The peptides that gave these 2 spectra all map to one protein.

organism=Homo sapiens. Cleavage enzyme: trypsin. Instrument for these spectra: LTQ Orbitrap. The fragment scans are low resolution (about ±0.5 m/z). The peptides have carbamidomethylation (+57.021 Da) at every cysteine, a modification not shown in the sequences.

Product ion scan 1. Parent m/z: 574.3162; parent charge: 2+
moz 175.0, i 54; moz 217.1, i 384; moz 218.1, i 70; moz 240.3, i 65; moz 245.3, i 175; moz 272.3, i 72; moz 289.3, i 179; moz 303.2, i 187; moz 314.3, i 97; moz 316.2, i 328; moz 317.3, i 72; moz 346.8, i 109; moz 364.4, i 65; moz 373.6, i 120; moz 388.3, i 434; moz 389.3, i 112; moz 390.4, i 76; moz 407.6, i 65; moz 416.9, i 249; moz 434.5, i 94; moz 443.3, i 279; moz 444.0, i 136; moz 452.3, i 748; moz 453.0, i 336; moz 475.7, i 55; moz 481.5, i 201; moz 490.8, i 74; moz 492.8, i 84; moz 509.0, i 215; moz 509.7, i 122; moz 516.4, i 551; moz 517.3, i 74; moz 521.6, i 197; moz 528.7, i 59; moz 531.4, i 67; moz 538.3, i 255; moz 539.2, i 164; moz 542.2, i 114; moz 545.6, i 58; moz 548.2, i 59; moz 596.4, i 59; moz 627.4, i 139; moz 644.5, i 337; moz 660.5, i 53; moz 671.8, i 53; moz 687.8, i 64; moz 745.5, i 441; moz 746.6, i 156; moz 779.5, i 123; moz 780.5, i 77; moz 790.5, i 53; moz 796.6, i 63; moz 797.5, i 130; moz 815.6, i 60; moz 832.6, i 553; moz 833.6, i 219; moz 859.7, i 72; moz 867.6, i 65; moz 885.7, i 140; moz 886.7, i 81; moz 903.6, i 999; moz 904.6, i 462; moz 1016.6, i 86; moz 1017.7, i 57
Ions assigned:
| m/z | ion |
|---|---|
| 903.6 | y8 |
| 452.3 | y8^2+ |
| 832.6 | y7 |
| 516.4 | y4 |
| 904.6 | y8 isotope |
| 745.5 | y6 |
| 388.3 | y3 |
| 217.1 | a2 |
| 644.5 | y5 |
| 316.2 | b3 |
| 443.3 | y8-H2O^2+ |
| 416.9 | y7^2+ |
| 833.6 | y7 isotope |
| 509.0 | y9^2+ |
| 289.3 | y2 |
| 245.3 | b2 |
| 746.6 | y6 isotope |
| 627.4 | y5-NH3 |
| 389.3 | y3 isotope |
| 1016.6 | y9 |
| 517.3 | y4 isotope |
| 272.3 | y2-NH3 |
| 859.7 | b8 |
| 1017.7 | y9 isotope |
Proposed sequence: MLASTQKVNR
Reliability: 99%
Other candidates: n/a

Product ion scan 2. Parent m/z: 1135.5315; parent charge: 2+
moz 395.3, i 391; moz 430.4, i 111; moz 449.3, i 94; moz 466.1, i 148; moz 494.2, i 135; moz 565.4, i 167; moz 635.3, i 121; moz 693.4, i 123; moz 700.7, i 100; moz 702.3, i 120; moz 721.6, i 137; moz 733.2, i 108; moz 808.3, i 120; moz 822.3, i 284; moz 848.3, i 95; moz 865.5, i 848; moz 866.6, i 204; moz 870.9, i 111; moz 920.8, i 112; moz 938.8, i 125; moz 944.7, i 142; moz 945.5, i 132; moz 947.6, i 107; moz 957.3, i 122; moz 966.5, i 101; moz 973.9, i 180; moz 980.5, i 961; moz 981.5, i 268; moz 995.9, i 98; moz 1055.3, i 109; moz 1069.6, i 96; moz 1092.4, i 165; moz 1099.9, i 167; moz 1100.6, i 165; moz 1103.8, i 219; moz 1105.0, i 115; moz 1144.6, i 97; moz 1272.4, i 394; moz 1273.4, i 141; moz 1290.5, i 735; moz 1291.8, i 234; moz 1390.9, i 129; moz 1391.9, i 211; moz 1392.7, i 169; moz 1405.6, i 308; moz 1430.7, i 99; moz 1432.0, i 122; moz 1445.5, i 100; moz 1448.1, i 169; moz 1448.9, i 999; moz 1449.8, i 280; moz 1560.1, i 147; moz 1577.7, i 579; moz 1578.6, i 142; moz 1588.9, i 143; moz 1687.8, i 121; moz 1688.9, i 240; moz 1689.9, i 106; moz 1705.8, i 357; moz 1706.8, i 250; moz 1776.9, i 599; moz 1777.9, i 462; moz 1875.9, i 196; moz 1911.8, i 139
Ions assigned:
| m/z | ion |
|---|---|
| 1448.9 | y14 |
| 980.5 | y10 or b9 |
| 865.5 | y9 |
| 1290.5 | y12 or b11 |
| 1776.9 | y17 |
| 1577.7 | y15 |
| 1777.9 | y17 isotope |
| 395.3 | b3 |
| 1705.8 | y16 |
| 1405.6 | b12 |
| 822.3 | b7 |
| 1449.8 | y14 isotope |
| 1706.8 | y16 isotope |
| 1391.9 | y13 |
| 866.6 | y9 isotope |
| 1875.9 | y18 |
| 1392.7 | y13 isotope |
| 565.4 | b5 |
| 466.1 | a4 |
| 1578.6 | y15 isotope |
| 1911.8 | b18 |
| 721.6 | y7 |
| 494.2 | b4 |
| 938.8 | y18^2+ |
| 693.4 | b6 |
| 1687.8 | y16-H2O |
| 808.3 | y8 |
| 430.4 | y4 |
| 1445.5 | b13-NH3 |
| 1430.7 | y14-H2O |
Proposed sequence: CYAVAQEGTYFDGSGYAALVK
Reliability: 99%
Other candidates: n/a

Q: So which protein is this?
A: Laminin subunit alpha-1 (LAMA1, P25391).